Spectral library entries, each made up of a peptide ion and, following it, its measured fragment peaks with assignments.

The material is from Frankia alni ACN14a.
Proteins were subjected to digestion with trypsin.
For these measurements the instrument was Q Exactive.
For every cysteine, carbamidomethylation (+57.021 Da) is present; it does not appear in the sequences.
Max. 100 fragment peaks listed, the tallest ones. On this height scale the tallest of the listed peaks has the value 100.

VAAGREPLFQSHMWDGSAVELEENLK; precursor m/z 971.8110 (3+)
(225.098,10)[int(SH)]  (244.092,7)[int(EN)]  (260.197,23)[y2]  (269.107,7)[int(HM)]  (356.137,7)[int(SHM)]
(357.215,12)[y3-NH3]  (372.176,8)[int(ELE)]  (374.240,26)[y3]  (455.274,10)[b5]  (503.283,31)[y4]
(578.812,10)[b11(2+)]  (584.316,29)[b6]  (624.339,14)  (624.833,15)  (632.326,27)[y5]
(633.341,91)  (638.333,51)[b12-H2O(2+)]  (647.339,96)[b12(2+)]  (675.366,7)  (681.345,7)
(698.862,25)  (712.859,71)[b13(2+)]  (728.360,7)  (745.416,25)[y6]  (766.455,7)[a8]
(783.901,8)  (784.404,8)  (791.903,16)  (794.455,33)[b8]  (805.898,27)[b14(2+)]
(808.402,15)  (857.437,7)  (863.413,71)[b15(2+)]  (874.453,36)[y7]  (879.409,18)[y15(2+)]
(891.924,19)[b16(2+)]  (913.513,8)  (921.437,7)  (922.925,7)[y16(2+)]  (923.435,14)
(926.437,23)[b17-H2O(2+)]  (935.440,23)[b17(2+)]  (941.522,43)[b9]  (950.493,7)  (954.471,7)
(956.962,8)  (961.954,27)[b18-H2O(2+)]  (965.809,18)[precursor-H2O(3+)]  (966.143,40)[precursor-NH3(3+)]  (973.519,26)[y8]
(987.461,7)  (1000.487,9)  (1006.494,8)  (1011.492,9)[b19-H2O(2+)]  (1020.491,42)[b19(2+)]
(1041.581,11)[a10]  (1042.537,8)  (1044.563,24)[y9]  (1051.542,7)  (1060.991,7)
(1067.519,11)  (1069.579,65)[b10]  (1071.550,13)  (1076.497,8)[b20-NH3(2+)]  (1085.014,70)[b20(2+)]
(1122.594,9)  (1123.542,19)  (1124.542,34)  (1128.612,19)[a11]  (1131.592,17)[y10]
(1138.601,32)[b11-H2O]  (1141.561,23)[b21(2+)]  (1156.611,92)[b11]  (1165.555,7)[y20(2+)]  (1188.611,78)[y11]
(1206.088,17)[b22(2+)]  (1207.557,7)  (1221.619,9)  (1237.630,15)  (1270.600,17)[b23(2+)]
(1286.616,7)[y12-NH3]  (1293.674,28)[b12]  (1303.642,70)[y12]  (1308.663,11)  (1309.666,14)
(1314.614,8)  (1327.618,22)[b24(2+)]  (1343.601,7)  (1384.169,7)[b25(2+)]  (1384.650,13)
(1417.782,31)  (1424.708,14)[b13]  (1455.738,8)  (1456.739,10)  (1471.689,7)
(1472.705,9)[y13-NH3]  (1489.722,100)[y13]  (1514.776,10)  (1620.760,43)[y14]  (1725.810,7)[b15]
Reliability: confident, 99%

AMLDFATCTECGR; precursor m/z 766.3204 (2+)
(110.072,6)  (120.081,21)[imm F]  (127.087,49)  (129.103,6)  (136.075,4)
(155.082,3)[int(AT-H2O)]  (157.133,3)  (166.114,10)  (171.112,3)  (173.092,3)[int(AT)]
(175.090,78)[a2]  (175.118,20)[y1]  (183.113,2)  (185.164,3)  (186.058,3)
(191.117,3)[int(FA-CO)]  (201.124,7)[int(LD-CO)]  (203.085,89)[b2]  (203.119,2)  (215.139,3)
(215.510,3)  (217.138,6)[int(ML-CO)]  (219.113,8)[int(FA)]  (227.102,2)  (229.098,2)
(229.119,14)[int(LD)]  (232.140,10)[y2]  (235.107,6)[int(DF-CO)]  (245.131,4)[int(ML)]  (263.103,7)[int(DF)]
(271.145,4)  (277.137,5)  (290.150,3)  (305.132,7)  (316.170,9)[b3]
(327.688,16)  (334.140,19)[int(DFA)]  (360.158,13)[int(MLD)]  (375.144,3)[y3-NH3]  (376.187,10)[int(LDF)]
(377.223,19)  (392.171,20)[y3]  (405.175,8)  (418.216,3)  (431.197,18)[b4]
(433.167,3)[y7-H2O(2+)]  (434.734,6)  (435.243,2)  (447.226,6)[int(LDFA)]  (465.178,4)
(468.686,4)[y8-H2O(2+)]  (485.239,3)  (502.265,4)  (521.213,11)[y4]  (533.241,4)
(536.216,4)  (542.219,7)[y9-H2O(2+)]  (550.267,3)  (557.311,3)  (578.257,4)
(604.282,4)  (622.261,25)[y5]  (637.337,4)  (649.300,3)[b6]  (654.366,7)
(679.308,3)  (714.828,4)  (722.392,4)  (730.417,3)  (737.646,13)
(737.890,17)  (738.137,12)  (753.424,3)  (761.421,3)  (761.917,4)
(771.368,9)  (782.292,46)[y6]  (827.908,9)  (839.314,4)  (865.332,4)[y7-H2O]
(866.323,3)  (883.340,100)[y7]  (884.958,3)  (919.973,4)  (929.435,3)
(936.371,9)[y8-H2O]  (937.360,5)  (954.377,95)[y8]  (983.999,3)  (984.513,2)
(1083.426,6)[y9-H2O]  (1098.060,9)  (1101.445,63)[y9]  (1103.476,3)  (1150.621,3)
(1155.581,10)  (1170.631,3)  (1198.462,7)[y10-H2O]  (1216.473,69)[y10]  (1329.559,25)[y11]
Reliability: confident, 99%

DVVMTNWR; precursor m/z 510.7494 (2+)
(72.082,48)[imm V]  (74.061,3)[imm T]  (84.045,5)  (84.081,7)  (86.097,66)
(87.056,3)[imm N]  (88.040,3)[a1]  (102.056,6)  (104.053,6)[imm M]  (110.072,71)
(112.087,6)[imm R-NH3]  (115.087,3)  (116.071,3)  (120.081,71)  (127.087,4)
(129.103,16)  (130.065,5)  (130.086,3)  (136.076,20)  (136.087,5)
(142.086,4)  (143.118,4)  (147.113,4)  (150.066,4)  (155.082,3)
(155.118,8)  (157.134,11)  (158.092,10)[y1-NH3]  (159.092,6)[imm W]  (164.082,9)
(167.093,34)  (169.097,5)  (171.113,3)  (175.119,45)[y1]  (177.102,4)
(178.062,8)  (185.129,4)  (185.165,3)  (187.070,3)  (187.108,100)[a2]
(191.118,57)  (195.088,35)  (201.124,3)  (203.121,11)  (205.098,4)
(215.103,50)[b2]  (219.113,16)  (228.135,3)  (231.116,5)  (233.096,3)
(240.135,7)  (246.156,17)  (249.160,8)  (251.151,7)  (252.108,4)
(271.176,3)  (288.204,6)  (314.171,11)[b3]  (319.139,4)  (341.146,3)
(342.155,4)  (345.164,4)[y5-H2O(2+)]  (361.189,4)  (363.695,3)  (372.201,28)
(372.702,73)  (383.193,17)  (383.695,56)  (392.206,3)  (400.712,13)
(401.214,36)  (402.246,3)  (413.192,4)  (460.253,3)  (465.744,8)
(474.748,24)  (492.749,9)  (501.261,8)  (515.219,4)  (549.316,8)
(550.318,12)  (576.289,30)[y4]  (589.303,4)  (590.306,4)  (606.336,53)
(607.339,88)  (614.305,4)  (614.399,4)  (646.313,9)  (689.318,4)[y5-H2O]
(690.311,3)  (707.329,40)[y5]  (727.363,3)  (743.430,10)  (744.400,15)
(759.396,4)  (766.383,3)  (800.419,15)  (801.420,46)  (806.398,35)[y6]
Reliability: confident, 98%

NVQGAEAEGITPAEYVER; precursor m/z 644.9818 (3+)
(136.076,41)[imm Y]  (141.102,15)  (143.118,11)  (147.113,5)  (155.081,7)
(158.092,5)[y1-NH3]  (169.097,14)  (169.133,13)  (171.113,9)  (171.148,6)
(173.092,7)  (175.119,52)[y1]  (185.128,7)  (185.165,13)  (186.124,36)[a2]
(197.128,6)  (201.087,11)  (201.123,6)  (213.159,6)  (214.118,11)[b2]
(215.139,5)  (233.129,41)  (235.144,42)  (258.108,9)[int(GAE)]  (261.124,21)
(263.139,19)  (270.181,4)  (272.163,6)[int(GIT)]  (293.113,5)  (298.139,6)[int(PAE)]
(304.161,5)[y2]  (342.177,6)[b3]  (371.192,5)[int(AEGI)]  (374.209,5)  (390.164,7)
(403.230,5)[y3]  (417.249,7)  (432.215,24)[y7(2+)]  (470.247,10)  (474.230,10)[y8-NH3(2+)]
(482.738,7)[y8(2+)]  (483.246,7)  (519.229,6)  (566.295,14)[y4]  (569.306,24)
(595.318,5)  (596.311,7)  (599.277,5)[b6]  (601.286,5)  (623.323,4)
(627.395,5)  (628.379,6)  (636.335,6)  (650.272,9)  (661.346,7)
(668.447,6)  (670.362,13)  (671.367,19)  (675.346,11)  (688.351,5)
(695.336,18)[y5]  (702.392,7)  (706.330,6)  (707.367,5)  (715.357,6)
(723.871,19)  (729.359,5)  (765.293,10)  (766.378,20)[y6]  (770.442,13)
(771.438,14)  (780.415,11)  (789.395,7)  (836.946,8)  (838.405,7)
(839.348,8)[b9-NH3]  (846.411,5)  (856.385,10)[b9]  (863.426,100)[y7]  (878.591,10)
(897.489,5)  (898.491,12)  (899.495,15)  (918.422,4)  (920.450,7)
(928.356,22)  (929.348,10)  (949.624,5)  (964.471,28)[y8]  (966.474,6)
(974.527,6)  (975.549,5)  (1019.496,5)  (1027.408,26)  (1028.551,26)
(1029.537,9)  (1089.575,7)  (1134.572,5)[y10]  (1191.597,13)  (1245.638,4)
Reliability: confident, 99%

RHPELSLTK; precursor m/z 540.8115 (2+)
(84.081,32)[imm K-NH3]  (86.097,71)[imm L/I]  (101.071,2)  (101.108,2)[imm K]  (110.072,17)[imm H]
(112.087,8)[imm R-NH3]  (120.081,3)  (129.066,3)  (129.102,100)[y1-H2O]  (130.086,31)[y1-NH3]
(131.082,3)  (136.076,3)  (139.098,7)  (147.113,62)[y1]  (157.096,18)
(157.110,16)  (157.133,7)  (158.092,3)  (159.077,4)  (175.119,29)
(183.113,2)  (185.129,3)  (186.124,23)  (212.139,2)  (215.140,7)[int(LT)]
(215.797,8)  (218.150,2)  (228.135,10)  (230.150,15)[y2-H2O]  (233.130,3)
(235.120,4)[int(HP)]  (242.152,2)  (246.184,2)  (248.160,64)[y2]  (260.636,7)[b4(2+)]
(261.127,2)  (270.182,3)  (277.139,4)[b2-NH3]  (288.203,27)  (294.168,23)[b2]
(301.060,10)  (302.172,3)[int(SLT)]  (317.178,11)[b5(2+)]  (320.161,2)  (331.178,10)
(341.221,2)  (349.187,14)  (351.688,26)[b6-H2O(2+)]  (360.693,22)[b6(2+)]  (361.245,10)[y3]
(367.199,3)  (370.647,3)  (384.194,3)  (391.197,3)  (403.236,10)
(408.231,8)[b7-H2O(2+)]  (443.141,2)  (448.277,4)[y4]  (458.754,4)[b8-H2O(2+)]  (462.258,4)
(467.757,10)[b8(2+)]  (480.262,3)  (481.257,3)  (520.263,16)[b4]  (522.285,12)
(531.813,18)  (532.305,23)  (561.364,7)[y5]  (593.250,12)  (608.268,11)
(610.350,3)  (618.290,3)  (633.347,15)[b5]  (636.338,13)  (676.285,6)
(702.370,18)[b6-H2O]  (703.364,10)  (715.379,3)  (720.380,30)[b6]  (729.321,3)
(733.388,36)  (739.387,3)  (740.288,9)  (787.455,13)[y7]  (789.370,3)
(790.339,3)  (791.320,12)  (792.325,23)  (805.476,32)  (810.426,3)
(833.462,42)[b7]  (853.372,2)  (890.493,8)  (896.453,8)  (906.514,11)[a8]
(916.502,11)[b8-H2O]  (924.507,9)[y8]  (934.514,18)[b8]  (952.536,3)  (981.435,2)
Reliability: confident, 99%